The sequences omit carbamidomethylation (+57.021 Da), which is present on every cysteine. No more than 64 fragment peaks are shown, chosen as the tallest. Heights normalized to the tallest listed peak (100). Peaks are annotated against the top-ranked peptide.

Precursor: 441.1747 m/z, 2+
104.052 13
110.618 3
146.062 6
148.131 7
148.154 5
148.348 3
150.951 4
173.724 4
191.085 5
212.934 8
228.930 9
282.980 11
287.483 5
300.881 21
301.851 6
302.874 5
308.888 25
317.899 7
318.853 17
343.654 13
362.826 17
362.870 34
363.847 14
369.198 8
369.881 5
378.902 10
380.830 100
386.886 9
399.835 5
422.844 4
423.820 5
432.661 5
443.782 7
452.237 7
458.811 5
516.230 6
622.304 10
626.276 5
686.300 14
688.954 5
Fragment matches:
369.198	y3
516.230	y4
452.237	y4-CH4SO
432.661	precursor-NH3 2+
104.052	M immonium
Best match: M[+15.9949]SMM[+15.9949]GHR
How sure: 45%
Alternatives: MSM[+15.9949]M[+15.9949]GHR - 35%; M[+15.9949]SM[+15.9949]MGHR - 5%
The site of the modification is ambiguous.

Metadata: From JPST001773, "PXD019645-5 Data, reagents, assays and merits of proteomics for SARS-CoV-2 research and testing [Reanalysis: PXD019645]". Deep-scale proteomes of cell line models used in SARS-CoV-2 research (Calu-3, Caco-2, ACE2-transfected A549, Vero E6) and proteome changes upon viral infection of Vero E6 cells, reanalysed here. Digestion enzyme: trypsin. The data come from Orbitrap Fusion Lumos.